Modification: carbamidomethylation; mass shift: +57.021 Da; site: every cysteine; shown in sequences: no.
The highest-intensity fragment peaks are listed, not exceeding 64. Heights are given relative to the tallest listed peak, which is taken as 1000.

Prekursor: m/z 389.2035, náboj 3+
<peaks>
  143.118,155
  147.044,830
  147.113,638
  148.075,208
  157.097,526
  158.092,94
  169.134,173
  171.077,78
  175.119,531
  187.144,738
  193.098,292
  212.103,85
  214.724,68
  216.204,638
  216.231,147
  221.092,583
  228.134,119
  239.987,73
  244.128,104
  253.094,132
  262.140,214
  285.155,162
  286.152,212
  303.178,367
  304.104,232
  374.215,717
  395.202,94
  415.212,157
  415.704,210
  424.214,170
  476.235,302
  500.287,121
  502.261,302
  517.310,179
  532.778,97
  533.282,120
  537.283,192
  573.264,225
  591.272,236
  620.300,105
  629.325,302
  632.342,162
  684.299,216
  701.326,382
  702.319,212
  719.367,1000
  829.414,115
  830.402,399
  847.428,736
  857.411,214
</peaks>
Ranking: {"TIREEYAQR": 0.99}
PTMs: none | Molecular formula: C49H80N16O17 | Monoisotopic mass: 1164.5887 Da | Mass error: -0.1 ppm | Share of listed intensity explained: 26% | Bond coverage: 7 of 8 | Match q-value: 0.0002 | Source protein: Integrin alpha-1 (ITGA1, F1MMN6) | Residues: 611-619 | Taxon: Bos taurus | Residues whose order the peaks leave open: R3-E4
Marked peaks:
175.119 → y1
303.178 → y2
374.215 → y3
537.283 → y4
476.235 → y7^2
532.778 → y8^2
500.287 → b4
629.325 → b5
158.092 → y1-17
286.152 → y2-17
187.144 → a2
533.282 → y8^2+i

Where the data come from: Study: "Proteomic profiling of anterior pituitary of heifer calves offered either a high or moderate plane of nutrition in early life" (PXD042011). Taxonomy: Bos taurus. Sample details: material: anterior pituitary; time: 21 weeks of age. Enzymatic digestion was performed using trypsin. These are HCD spectra acquired on Q Exactive HF.